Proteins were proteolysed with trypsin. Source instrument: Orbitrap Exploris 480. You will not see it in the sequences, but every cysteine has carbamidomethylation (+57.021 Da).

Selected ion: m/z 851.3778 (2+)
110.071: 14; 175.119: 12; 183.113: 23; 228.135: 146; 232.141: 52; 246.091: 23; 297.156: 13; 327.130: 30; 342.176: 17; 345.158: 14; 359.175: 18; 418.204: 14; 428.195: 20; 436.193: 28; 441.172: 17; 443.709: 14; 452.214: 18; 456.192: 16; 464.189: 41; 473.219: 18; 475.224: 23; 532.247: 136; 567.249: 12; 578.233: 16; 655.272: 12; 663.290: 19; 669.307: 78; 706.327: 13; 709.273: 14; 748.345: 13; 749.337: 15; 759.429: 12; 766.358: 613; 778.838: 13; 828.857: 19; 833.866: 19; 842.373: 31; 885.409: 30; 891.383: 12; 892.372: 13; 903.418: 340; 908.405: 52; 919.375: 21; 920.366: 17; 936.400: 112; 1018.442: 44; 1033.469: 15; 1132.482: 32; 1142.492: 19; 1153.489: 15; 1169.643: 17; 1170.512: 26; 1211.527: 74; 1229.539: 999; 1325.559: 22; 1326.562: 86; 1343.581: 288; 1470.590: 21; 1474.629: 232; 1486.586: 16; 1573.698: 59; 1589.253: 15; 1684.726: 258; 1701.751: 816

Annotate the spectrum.
110.071: Imm-H
175.119: y1
228.135: b3
232.141: y2
246.091: internal-MN
327.130: internal-PND
345.158: internal-VMN
359.175: b4
418.204: y4
441.172: internal-NPND
452.214: y9++
456.192: b5-NH3
464.189: internal-PNDH
473.219: b5
475.224: y5
532.247: y6
663.290: y13-H2O++
669.307: y7
748.345: y8-H2O
749.337: y8-NH3
766.358: y8
778.838: y15-NH3++
842.373: precursor-H2O++
885.409: y9-H2O
903.418: y9
908.405: a9
919.375: b9-NH3
936.400: b9
1018.442: y10
1132.482: y11
1153.489: b11-NH3
1170.512: b11
1211.527: y12-H2O
1229.539: y12
1325.559: y13-H2O
1326.562: y13-NH3
1343.581: y13
1474.629: y14
1573.698: y15
1701.751: precursor

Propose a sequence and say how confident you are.
GAVMNPNDHPHGGGEGR
Posterior probability: 99%
Other possibilities: nothing close

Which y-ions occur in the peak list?
y1, y2, y4, y5, y6, y7, y8, y9, y10, y11, y12, y13, y14 and y15.

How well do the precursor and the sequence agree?
Against the calculated m/z of 851.3792, the error is -1.6 ppm.